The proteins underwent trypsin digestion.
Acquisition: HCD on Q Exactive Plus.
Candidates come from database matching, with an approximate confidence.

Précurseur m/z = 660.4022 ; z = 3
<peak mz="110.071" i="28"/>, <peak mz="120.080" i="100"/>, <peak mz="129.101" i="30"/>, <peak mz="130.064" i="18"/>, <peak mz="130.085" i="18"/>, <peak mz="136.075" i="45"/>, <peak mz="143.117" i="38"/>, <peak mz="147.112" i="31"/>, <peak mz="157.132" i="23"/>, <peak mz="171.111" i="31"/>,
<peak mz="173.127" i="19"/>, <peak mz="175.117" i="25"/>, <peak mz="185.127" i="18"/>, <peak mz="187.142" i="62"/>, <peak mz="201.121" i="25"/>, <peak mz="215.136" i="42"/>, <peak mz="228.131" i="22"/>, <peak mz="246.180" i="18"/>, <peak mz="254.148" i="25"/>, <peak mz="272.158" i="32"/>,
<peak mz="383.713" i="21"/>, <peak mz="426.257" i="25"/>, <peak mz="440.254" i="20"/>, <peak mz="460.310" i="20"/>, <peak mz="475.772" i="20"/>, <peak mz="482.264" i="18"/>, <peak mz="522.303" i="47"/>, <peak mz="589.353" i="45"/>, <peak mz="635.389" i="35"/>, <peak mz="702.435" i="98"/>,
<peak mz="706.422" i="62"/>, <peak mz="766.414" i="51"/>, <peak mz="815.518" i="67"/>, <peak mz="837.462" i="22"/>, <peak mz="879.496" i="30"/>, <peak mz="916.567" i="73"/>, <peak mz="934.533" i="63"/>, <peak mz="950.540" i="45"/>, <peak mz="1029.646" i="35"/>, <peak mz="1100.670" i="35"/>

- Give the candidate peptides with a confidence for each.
  NPK(gg)AQLLALTLLETIVK
How sure: 0.99

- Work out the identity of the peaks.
  702.435 (y6) | 916.567 (y8) | 815.518 (y7) | 766.414 (b6) | 589.353 (y5) | 950.540 (b8) | 1029.646 (y9) | 147.112 (y1) | 129.101 (y1-H2O) | 879.496 (b7) | 383.713 (b6 2+) | 475.772 (b8 2+) | 440.254 (b7 2+) | 460.310 (y4) | 246.180 (y2) | 130.085 (y1-NH3)

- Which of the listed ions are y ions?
  y1, y2, y4, y5, y6, y7, y8 and y9.

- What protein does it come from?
  TOM1-like protein 9 (TOL9, Q8L860), residues 51 to 67 (shared; other genes: 2).

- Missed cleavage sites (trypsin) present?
  There are none.